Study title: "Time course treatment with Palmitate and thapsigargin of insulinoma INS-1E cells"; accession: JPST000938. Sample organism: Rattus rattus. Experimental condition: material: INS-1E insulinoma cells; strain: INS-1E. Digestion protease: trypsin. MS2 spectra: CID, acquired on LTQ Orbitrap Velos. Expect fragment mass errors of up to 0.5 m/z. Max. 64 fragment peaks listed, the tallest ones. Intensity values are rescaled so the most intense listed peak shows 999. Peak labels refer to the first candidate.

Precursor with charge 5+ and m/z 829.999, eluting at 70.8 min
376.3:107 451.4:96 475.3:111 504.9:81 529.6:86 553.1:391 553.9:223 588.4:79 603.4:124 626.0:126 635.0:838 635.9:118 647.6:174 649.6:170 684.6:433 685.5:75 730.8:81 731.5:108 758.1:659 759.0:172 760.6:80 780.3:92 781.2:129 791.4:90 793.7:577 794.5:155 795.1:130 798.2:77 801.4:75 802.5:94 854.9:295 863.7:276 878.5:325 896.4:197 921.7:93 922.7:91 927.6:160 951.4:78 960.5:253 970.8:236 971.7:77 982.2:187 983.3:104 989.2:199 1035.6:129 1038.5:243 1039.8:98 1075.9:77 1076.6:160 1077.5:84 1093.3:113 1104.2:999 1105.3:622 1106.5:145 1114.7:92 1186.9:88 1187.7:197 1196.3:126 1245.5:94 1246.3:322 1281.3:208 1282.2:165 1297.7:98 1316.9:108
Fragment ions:
ion	m/z
b1	376.3
y1	451.4
b2	475.3
y6 2+	504.9
y2	588.4
b3	603.4
y8 2+	635.0
y15 3+	647.6
y9 2+ or y16-H2O 3+	684.6
y10 2+	758.1
y4	760.6
y11 2+	793.7
y13 2+	878.5
y21 3+	896.4
y15 2+	970.8
b14 2+	982.2
b7	1035.6
b15 2+	1039.8
b16 2+	1104.2
b18 2+	1196.3
b19 2+	1245.5
b20 2+	1281.3
b9	1297.7
b21 2+	1316.9
Hits:
- [iTRAQ8plex]-AVQGM[Oxidation]LDFDYVC[Carbamidomethyl]SRDEPSVAAM[Oxidation]VYPFTGDHK[iTRAQ8plex] (secure, 99%)
Modifications: an iTRAQ 8-plex tag on the N-terminus, oxidation on M5, carbamidomethylation on C12, oxidation on M22 and an iTRAQ 8-plex tag on K31 | Elemental formula: C168[13C]14H277N45[15N]2O57S3 | Monoisotopic mass: 4144.9794 Da | Matched intensity: 49% | Bond coverage: 18 of 30 | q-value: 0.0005 | Protein: ATP-citrate synthase (Acly, P16638) | Location: 507-537 | Precursor neutral mass: 4144.959 Da | Order taken from the database: G4-D7, F8-D9, V11-R14, P17-S18, M22-V23, Y24-P25, F26-T27, G28-D29